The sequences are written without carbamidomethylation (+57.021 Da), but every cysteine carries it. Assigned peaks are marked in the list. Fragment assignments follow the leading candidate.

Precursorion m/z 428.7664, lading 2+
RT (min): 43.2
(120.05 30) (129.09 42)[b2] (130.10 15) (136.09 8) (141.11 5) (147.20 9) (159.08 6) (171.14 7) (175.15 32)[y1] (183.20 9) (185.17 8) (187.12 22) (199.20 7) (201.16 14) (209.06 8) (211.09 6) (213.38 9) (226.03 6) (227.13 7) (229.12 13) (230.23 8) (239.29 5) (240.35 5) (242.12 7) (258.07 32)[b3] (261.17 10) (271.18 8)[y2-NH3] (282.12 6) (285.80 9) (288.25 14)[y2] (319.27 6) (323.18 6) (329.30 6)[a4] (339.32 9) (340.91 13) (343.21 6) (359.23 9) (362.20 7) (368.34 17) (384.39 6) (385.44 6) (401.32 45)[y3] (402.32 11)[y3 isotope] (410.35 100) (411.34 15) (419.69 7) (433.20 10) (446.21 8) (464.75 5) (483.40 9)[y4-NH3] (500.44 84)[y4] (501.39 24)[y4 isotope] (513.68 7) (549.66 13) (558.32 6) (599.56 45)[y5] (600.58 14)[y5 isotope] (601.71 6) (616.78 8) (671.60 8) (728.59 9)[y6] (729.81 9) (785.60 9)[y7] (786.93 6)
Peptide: AGEVVLIR (confidence 99%)
Theoretical neutral mass: 855.5178 Da
Taxon: Methylorubrum extorquens

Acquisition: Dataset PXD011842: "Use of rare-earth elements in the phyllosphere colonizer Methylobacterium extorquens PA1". This one is from Methylorubrum extorquens PA1. Experimental condition: strain: PA1; material: bacterial cells. Enzyme used for proteolysis: trypsin. Spectra were recorded on Orbitrap Fusion using HCD fragmentation. Expect fragment mass errors of up to 0.5 m/z.